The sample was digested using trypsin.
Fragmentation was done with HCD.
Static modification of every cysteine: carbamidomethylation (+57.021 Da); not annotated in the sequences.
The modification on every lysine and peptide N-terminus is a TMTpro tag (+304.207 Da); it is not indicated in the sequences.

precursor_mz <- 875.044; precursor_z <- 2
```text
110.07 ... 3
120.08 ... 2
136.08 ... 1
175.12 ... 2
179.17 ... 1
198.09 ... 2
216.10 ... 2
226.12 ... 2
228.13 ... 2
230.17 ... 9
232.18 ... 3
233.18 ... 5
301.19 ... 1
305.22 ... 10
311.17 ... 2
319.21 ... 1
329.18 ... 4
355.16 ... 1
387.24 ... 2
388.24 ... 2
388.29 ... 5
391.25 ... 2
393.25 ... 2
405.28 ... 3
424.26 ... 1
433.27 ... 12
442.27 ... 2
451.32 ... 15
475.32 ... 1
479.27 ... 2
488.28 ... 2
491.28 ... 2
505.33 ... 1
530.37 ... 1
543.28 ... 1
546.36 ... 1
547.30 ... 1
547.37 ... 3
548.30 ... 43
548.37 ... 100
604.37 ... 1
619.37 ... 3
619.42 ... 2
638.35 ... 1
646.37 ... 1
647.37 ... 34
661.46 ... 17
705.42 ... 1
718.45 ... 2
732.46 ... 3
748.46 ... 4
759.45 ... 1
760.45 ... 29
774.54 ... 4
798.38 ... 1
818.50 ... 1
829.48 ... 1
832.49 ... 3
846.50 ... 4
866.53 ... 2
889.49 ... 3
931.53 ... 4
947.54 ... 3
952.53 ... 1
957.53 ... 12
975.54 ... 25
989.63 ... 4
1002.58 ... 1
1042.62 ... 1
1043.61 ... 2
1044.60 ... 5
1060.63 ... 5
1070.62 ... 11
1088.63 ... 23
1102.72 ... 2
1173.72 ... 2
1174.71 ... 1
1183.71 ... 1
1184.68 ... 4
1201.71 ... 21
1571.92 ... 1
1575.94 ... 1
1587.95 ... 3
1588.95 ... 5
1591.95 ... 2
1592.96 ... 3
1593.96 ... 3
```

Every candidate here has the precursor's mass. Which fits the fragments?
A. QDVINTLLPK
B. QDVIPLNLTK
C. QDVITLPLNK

Chosen: A (QDVINTLLPK). Per candidate, the matched b and y ions number 13 for A, 7 for B and 7 for C.

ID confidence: 99%
Annotated peaks: 198.09 (int. NT-18), 216.10 (int. NT), 228.13 (int. IN), 305.22 (whole tag), 311.17 (int. INT-18), 329.18 (int. INT), 405.28 (a_1), 433.27 (b_1), 442.27 (int. INTL), 451.32 (y_1), 530.37 (y_2-18), 548.30 (b_2), 548.37 (y_2), 619.37 (a_3), 647.37 (b_3), 661.46 (y_3), 732.46 (a_4), 760.45 (b_4), 774.54 (y_4), 866.53 (precursor-17^2), 947.54 (a_6), 957.53 (b_6-18), 975.54 (b_6), 989.63 (y_6), 1060.63 (a_7), 1070.62 (b_7-18), 1088.63 (b_7), 1102.72 (y_7), 1173.72 (a_8), 1183.71 (b_8-18), 1184.68 (b_8-17), 1201.71 (b_8)